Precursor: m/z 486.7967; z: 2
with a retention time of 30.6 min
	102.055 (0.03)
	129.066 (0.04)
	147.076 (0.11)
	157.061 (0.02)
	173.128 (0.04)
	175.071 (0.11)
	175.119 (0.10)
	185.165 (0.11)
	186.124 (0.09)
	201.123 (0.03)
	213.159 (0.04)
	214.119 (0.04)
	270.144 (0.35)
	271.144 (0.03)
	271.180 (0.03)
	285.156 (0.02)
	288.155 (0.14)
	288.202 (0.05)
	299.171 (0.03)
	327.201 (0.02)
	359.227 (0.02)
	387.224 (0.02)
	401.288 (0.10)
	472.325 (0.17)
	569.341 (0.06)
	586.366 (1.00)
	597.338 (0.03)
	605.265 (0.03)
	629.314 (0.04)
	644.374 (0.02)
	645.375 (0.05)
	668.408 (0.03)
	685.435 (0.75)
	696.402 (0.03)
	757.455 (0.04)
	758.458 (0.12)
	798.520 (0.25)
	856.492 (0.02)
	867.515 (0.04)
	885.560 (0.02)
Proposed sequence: SSLVNAILR [high]
Modified residues: none
Elemental formula: C42H77N13O13
Monoisotopic mass: 971.5764 Da
Precursor error: +2.5 ppm
Share of listed intensity explained: 87%
Protein: GTPase Der (der, B2UMV5)
Residues: 203-211
Neutral mass: 971.579 Da
Peak assignments: y5 = 586.366, y6 = 685.435, b3-H2O = 270.144, y7 = 798.520, y4 = 472.325, b3 = 288.155, LV-CO internal = 185.165, a2 = 147.076, b2 = 175.071, y1 = 175.119, y3 = 401.288, VN-CO internal = 186.124, y5-NH3 = 569.341, y2 = 288.202, LV internal = 213.159, VN internal = 214.119, SL-CO internal = 173.128, SL internal = 201.123, y6-NH3 = 668.408, NAI internal = 299.171, a4 = 359.227, b2-H2O = 157.061, VNA internal = 285.156, LVN internal = 327.201, b4 = 387.224

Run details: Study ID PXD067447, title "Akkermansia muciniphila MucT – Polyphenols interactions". Sample organism: Akkermansia muciniphila ATCC BAA-835. Cell pellets lysed by sonication in Tris buffer, proteins reduced, alkylated and trypsin digested; peptides analysed by nanoLC-MS/MS on an nLC1000 with an Orbitrap Exploris 480. Digest: trypsin. The peptide ions were fragmented by HCD; the mass spectrometer was Orbitrap Exploris 480.